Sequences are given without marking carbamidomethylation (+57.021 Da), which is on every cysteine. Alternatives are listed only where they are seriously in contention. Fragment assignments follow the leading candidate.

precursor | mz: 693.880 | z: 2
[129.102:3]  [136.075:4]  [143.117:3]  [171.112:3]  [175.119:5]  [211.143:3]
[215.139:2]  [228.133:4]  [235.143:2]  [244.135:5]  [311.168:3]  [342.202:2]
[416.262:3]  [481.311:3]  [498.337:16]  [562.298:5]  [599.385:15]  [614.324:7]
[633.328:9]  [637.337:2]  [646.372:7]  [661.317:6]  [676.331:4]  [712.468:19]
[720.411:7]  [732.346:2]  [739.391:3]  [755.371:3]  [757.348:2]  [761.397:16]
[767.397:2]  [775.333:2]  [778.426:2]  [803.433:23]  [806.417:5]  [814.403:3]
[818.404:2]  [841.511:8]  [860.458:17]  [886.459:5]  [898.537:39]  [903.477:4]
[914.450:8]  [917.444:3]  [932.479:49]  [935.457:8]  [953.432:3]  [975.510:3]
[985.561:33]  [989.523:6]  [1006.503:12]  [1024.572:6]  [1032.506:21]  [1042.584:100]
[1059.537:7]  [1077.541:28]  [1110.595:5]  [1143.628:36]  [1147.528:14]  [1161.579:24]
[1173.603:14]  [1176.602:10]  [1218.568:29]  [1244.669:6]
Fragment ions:
| m/z | ion |
|---|---|
| 1042.584 | y10 |
| 898.537 | y8 |
| 1143.628 | y11 |
| 985.561 | y9 |
| 712.468 | y6 |
| 498.337 | y4 |
| 599.385 | y5 |
| 841.511 | y7 |
| 614.324 | y12-NH3²⁺ |
| 1024.572 | y10-H2O |
| 1244.669 | y12 |
| 175.119 | y1 |
| 481.311 | y4-NH3 |
| 211.143 | int(PL) |
| 215.139 | int(LT) |
Ranking: {"AATTGSGELTPLIR": "secure"}
Chemical formula: C59H103N17O21
Theoretical neutral mass: 1385.7514 Da
Intensity explained: 42%
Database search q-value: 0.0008

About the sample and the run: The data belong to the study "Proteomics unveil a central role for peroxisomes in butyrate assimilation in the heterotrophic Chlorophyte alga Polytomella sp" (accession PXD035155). Species: Polytomella sp. SAG 198.80. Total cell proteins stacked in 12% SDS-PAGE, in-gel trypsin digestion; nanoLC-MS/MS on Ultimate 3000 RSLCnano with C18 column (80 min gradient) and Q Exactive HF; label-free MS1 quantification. Sample details: strain: SAG 198.80; material: cells; medium: HBP medium with butyrate (1 gC/L); time: exponential growth phase. Digestion protease: trypsin. Instrument used: Q Exactive HF.